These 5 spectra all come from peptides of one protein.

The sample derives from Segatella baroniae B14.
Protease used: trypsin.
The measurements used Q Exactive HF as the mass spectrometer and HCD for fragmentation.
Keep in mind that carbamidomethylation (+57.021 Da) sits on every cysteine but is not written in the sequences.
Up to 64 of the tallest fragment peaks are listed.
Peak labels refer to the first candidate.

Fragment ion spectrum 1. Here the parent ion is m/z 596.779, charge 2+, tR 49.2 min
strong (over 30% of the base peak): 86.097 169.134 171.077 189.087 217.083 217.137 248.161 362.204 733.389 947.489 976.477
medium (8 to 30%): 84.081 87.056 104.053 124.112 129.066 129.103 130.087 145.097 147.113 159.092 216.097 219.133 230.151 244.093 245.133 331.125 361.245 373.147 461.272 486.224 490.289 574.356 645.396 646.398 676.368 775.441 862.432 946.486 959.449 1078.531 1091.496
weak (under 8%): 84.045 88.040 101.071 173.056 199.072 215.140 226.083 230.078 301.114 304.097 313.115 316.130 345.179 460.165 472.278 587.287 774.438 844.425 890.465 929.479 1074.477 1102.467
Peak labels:
  147.113 y1 +K
  248.161 y2 +T
  361.245 y3 +L
  490.289 y4 +E
  676.368 y5 +W
  733.389 y6 +G
  862.432 y7 +E
  976.477 y8 +N
  1091.496 y9 +D
  217.083 b2 +TD
  331.125 b3 +N
  460.165 b4 +E
  129.103 y1-H2O
  130.087 y1-NH3
  230.151 y2-H2O
  472.278 y4-H2O
  844.425 y7-H2O
  959.449 y8-NH3
  1074.477 y9-NH3
  199.072 b2-H2O
  313.115 b3-H2O
  189.087 a2
  215.140 LT internal
  216.097 NE-CO internal
  226.083 NE-H2O internal
  230.078 DN internal
  244.093 NE internal
  301.114 NEG internal
  316.130 WE internal
  84.045 imm. E-H2O
  84.081 imm. K-NH3
  86.097 imm. L/I
  87.056 imm. N
  88.040 imm. D
  159.092 imm. W
Likeliest peptide: TDNEGWELTK
Chance of being right: 0.99
Looks chimeric with: IMGDEALVNTK, charge 2, m/z 595.81; its peaks: b2 245.133, y3 362.204, y4 461.272, y5 574.356, y6 645.396, y7 774.438, y9 946.486

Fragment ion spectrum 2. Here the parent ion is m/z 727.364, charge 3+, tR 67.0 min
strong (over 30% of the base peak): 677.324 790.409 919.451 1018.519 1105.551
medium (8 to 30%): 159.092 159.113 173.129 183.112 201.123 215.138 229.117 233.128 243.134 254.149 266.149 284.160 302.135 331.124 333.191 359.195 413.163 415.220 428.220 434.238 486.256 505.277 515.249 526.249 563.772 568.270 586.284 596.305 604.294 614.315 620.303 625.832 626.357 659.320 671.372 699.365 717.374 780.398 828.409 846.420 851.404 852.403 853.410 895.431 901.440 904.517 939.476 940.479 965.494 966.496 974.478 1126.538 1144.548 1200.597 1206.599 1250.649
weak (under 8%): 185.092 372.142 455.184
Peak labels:
  333.191 y2 +WK
  434.238 y3 +T
  505.277 y4 +A
  620.303 y5 +D
  677.324 y6 +G
  790.409 y7 +L
  919.451 y8 +E
  1018.519 y9 +V
  1105.551 y10 +S
  1206.599 y11 +T
  201.123 b2 +IS
  359.195 b4 +AS
  604.294 b7 +SGT
  717.374 b8 +L
  846.420 b9 +E
  974.478 b10 +Q
  659.320 y6-H2O
  901.440 y8-H2O
  183.112 b2-H2O
  254.149 b3-H2O
  586.284 b7-H2O
  699.365 b8-H2O
  828.409 b9-H2O
  1144.548 b12-H2O
  173.129 a2
  215.138 TL internal
  229.117 VE internal
  243.134 LE internal
  159.092 imm. W
Likeliest peptide: ISASSGTLEQTSVELGDATWK
Chance of being right: 0.99

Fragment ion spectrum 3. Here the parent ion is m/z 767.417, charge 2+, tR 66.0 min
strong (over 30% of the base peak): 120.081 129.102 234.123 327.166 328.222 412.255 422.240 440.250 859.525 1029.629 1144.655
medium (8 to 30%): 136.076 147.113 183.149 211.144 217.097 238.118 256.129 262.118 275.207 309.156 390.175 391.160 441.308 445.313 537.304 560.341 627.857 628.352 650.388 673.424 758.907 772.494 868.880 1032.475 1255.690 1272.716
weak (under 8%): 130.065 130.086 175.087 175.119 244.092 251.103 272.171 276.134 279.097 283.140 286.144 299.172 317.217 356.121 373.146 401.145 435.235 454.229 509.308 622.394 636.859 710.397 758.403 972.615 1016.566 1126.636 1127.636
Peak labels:
  147.113 y1 +K
  275.207 y2 +K
  445.313 y4 +GI
  560.341 y5 +D
  673.424 y6 +L
  772.494 y7 +V
  859.525 y8 +S
  972.615 y9 +L
  1029.629 y10 +G
  1144.655 y11 +D
  1272.716 y12 +Q
  636.859 y12++
  710.397 y13++ +F
  262.118 b2 +NF
  390.175 b3 +Q
  129.102 y1-H2O
  130.086 y1-NH3
  1126.636 y11-H2O
  1127.636 y11-NH3
  1255.690 y12-NH3
  627.857 y12-H2O++
  628.352 y12-NH3++
  373.146 b3-NH3
  234.123 a2
  758.907 precursor-NH3++
  244.092 QD internal
  276.134 FQ internal
  391.160 FQD internal
  120.081 imm. F
Likeliest peptide: NFQDGLSVLDGIKK
Chance of being right: 0.99

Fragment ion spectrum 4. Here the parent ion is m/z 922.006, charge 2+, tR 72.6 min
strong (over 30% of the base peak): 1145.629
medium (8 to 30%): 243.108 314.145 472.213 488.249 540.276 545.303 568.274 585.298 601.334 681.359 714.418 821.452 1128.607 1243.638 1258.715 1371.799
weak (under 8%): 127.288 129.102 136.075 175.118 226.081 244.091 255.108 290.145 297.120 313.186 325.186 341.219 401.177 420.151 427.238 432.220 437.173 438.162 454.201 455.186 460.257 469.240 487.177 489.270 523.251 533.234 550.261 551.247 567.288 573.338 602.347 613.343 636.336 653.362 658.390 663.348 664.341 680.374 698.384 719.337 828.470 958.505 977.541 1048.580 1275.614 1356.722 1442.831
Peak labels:
  432.220 y4
  545.303 y5 +L
  658.390 y6 +I
  821.452 y7 +Y
  977.541 y9 +GV
  489.270 y9++
  1048.580 y10 +A
  1145.629 y11 +P
  1258.715 y12 +L
  1371.799 y13 +L
  1442.831 y14 +A
  401.177 b4
  472.213 b5 +A
  585.298 b6 +L
  698.384 b7 +L
  129.102 y1-H2O
  1128.607 y11-NH3
  255.108 b3-H2O
  454.201 b5-H2O
  455.186 b5-NH3
  567.288 b6-H2O
  568.274 b6-NH3
  680.374 b7-H2O
  681.359 b7-NH3
  243.108 NQ internal
  313.186 QAL internal
  314.145 NQA internal
  325.186 PAGV internal
  341.219 ILN internal
  488.249 PAGVY internal
  601.334 PAGVYI internal
  136.075 imm. Y
Likeliest peptide: GTNQALLPAGVYILNGNK
Chance of being right: 0.99
Looks chimeric with: DQNEIDGLNNQINSLR, charge 2, m/z 921.95; its peaks: y1 175.118, b2 244.091, b4 487.177, y8 958.505, y11 1243.638, y12 1356.722

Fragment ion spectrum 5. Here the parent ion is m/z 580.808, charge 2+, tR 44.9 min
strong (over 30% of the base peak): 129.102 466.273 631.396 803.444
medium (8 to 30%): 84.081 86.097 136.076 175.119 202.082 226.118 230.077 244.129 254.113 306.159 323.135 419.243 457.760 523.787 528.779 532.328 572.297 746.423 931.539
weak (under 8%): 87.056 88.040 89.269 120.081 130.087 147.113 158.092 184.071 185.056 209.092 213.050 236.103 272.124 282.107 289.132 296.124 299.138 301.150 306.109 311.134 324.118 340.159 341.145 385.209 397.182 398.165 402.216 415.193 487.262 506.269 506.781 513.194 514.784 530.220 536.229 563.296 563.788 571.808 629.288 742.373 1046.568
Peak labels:
  175.119 y1 +R
  306.159 y2 +M
  419.243 y3 +I
  532.328 y4 +L
  631.396 y5 +V
  746.423 y6 +D
  803.444 y7 +G
  931.539 y8 +K
  466.273 y8++
  1046.568 y9 +D
  523.787 y9++
  230.077 b2 +ND
  415.193 b4 +KG
  530.220 b5 +D
  629.288 b6 +V
  742.373 b7 +L
  158.092 y1-NH3
  289.132 y2-NH3
  402.216 y3-NH3
  457.760 y8-NH3++
  514.784 y9-H2O++
  213.050 b2-NH3
  340.159 b3-H2O
  341.145 b3-NH3
  397.182 b4-H2O
  398.165 b4-NH3
  513.194 b5-NH3
  87.056 a1
  202.082 a2
  571.808 precursor-H2O++
  572.297 precursor-NH3++
  244.129 DK internal
  272.124 GDV internal
  301.150 DKG internal
  385.209 GDVL internal
  84.081 imm. K-NH3
  86.097 imm. L/I
  88.040 imm. D
Likeliest peptide: NDKGDVLIMR
Chance of being right: 0.99

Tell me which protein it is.
Uncharacterized protein (PBR_2279, D8DYM1).

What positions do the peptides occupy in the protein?
TDNEGWELTK (59-68), ISASSGTLEQTSVELGDATWK (117-137), NDKGDVLIMR (241-250), NFQDGLSVLDGIKK (273-286), GTNQALLPAGVYILNGNK (330-347).

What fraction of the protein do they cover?
The peptides cover 73 of the 351 residues, i.e. 21%.